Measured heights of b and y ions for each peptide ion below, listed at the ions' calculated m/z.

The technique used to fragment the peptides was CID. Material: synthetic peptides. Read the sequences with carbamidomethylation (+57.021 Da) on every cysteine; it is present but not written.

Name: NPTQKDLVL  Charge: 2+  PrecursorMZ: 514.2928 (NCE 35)
212.10 9 b(2)
231.17 11 y(2)
313.15 3 b(3)
399.21 11 b(7)^2+
408.74 16 y(7)^2+
441.21 6 b(4)
448.75 100 b(8)^2+
457.27 27 y(8)^2+
569.30 6 b(5)
587.38 10 y(5)
684.33 5 b(6)
715.43 13 y(6)
797.42 37 b(7)
816.48 9 y(7)
896.48 39 b(8)

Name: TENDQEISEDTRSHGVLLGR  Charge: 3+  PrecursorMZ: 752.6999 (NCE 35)
231.10 3 b(2)
232.14 1 y(2)
345.22 3 y(3)
458.31 5 y(4)
460.17 5 b(4)
497.80 3 y(9)^2+
548.32 35 y(10)^2+
557.38 3 y(5)
588.23 3 b(5)
605.84 9 y(11)^2+
614.40 11 y(6)
670.36 19 y(12)^2+
709.81 4 b(12)^2+
713.87 70 y(13)^2+
717.27 11 b(6)
770.42 47 y(14)^2+
821.85 4 b(14)^2+
830.35 12 b(7)
834.94 39 y(15)^2+
838.49 3 y(8)
850.36 3 b(15)^2+
898.97 34 y(16)^2+
899.90 11 b(16)^2+
917.38 2 b(8)
956.44 31 b(17)^2+
994.59 1 y(9)
1012.98 2 b(18)^2+
1013.50 100 y(18)^2+
1041.49 2 b(19)^2+
1078.02 2 y(19)^2+
1095.64 1 y(10)
1161.45 2 b(10)

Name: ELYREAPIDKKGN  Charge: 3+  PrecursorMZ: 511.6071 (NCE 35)
223.64 15 y(4)^2+
243.13 8 b(2)
281.15 8 y(5)^2+
318.18 8 y(3)
337.70 15 y(6)^2+
381.69 15 b(6)^2+
386.22 100 y(7)^2+
406.20 4 b(3)
421.74 88 y(8)^2+
430.22 42 b(7)^2+
446.27 31 y(4)
486.26 12 y(9)^2+
544.27 31 b(9)^2+
561.30 62 y(5)
562.30 19 b(4)
564.31 4 y(10)^2+
645.84 69 y(11)^2+
672.37 12 b(11)^2+
674.38 58 y(6)
691.34 38 b(5)
700.88 23 b(12)^2+
702.39 8 y(12)^2+
762.38 58 b(6)
771.44 62 y(7)
1087.54 12 b(9)

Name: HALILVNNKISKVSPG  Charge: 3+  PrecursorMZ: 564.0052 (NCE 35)
173.09 20 y(2)
209.10 30 b(2)
260.12 15 y(3)
322.19 15 b(3)
324.22 3 b(6)^2+
381.24 2 b(7)^2+
408.25 6 y(8)^2+
435.27 23 b(4)
438.26 2 b(8)^2+
465.27 8 y(9)^2+
487.29 6 y(5)
502.31 3 b(9)^2+
522.30 10 y(10)^2+
548.36 34 b(5)
571.83 2 y(11)^2+
574.32 25 y(6)
602.36 6 b(11)^2+
628.37 17 y(12)^2+
647.42 36 b(6)
666.41 7 b(12)^2+
684.91 32 y(13)^2+
687.40 57 y(7)
715.95 14 b(13)^2+
741.46 100 y(14)^2+
759.46 77 b(14)^2+
761.47 15 b(7)
776.97 39 y(15)^2+
815.50 7 y(8)
875.51 11 b(8)
929.54 3 y(9)
1003.60 5 b(9)
1043.58 3 y(10)
1116.69 1 b(10)

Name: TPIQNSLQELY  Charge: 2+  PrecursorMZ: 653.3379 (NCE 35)
295.17 7 y(2)
312.19 5 b(3)
424.21 5 y(3)
440.25 2 b(4)
552.27 5 y(4)
554.29 17 b(5)
641.33 5 b(6)
754.41 10 b(7)
882.47 15 b(8)
994.48 7 y(8)
1011.51 100 b(9)
1124.59 27 b(10)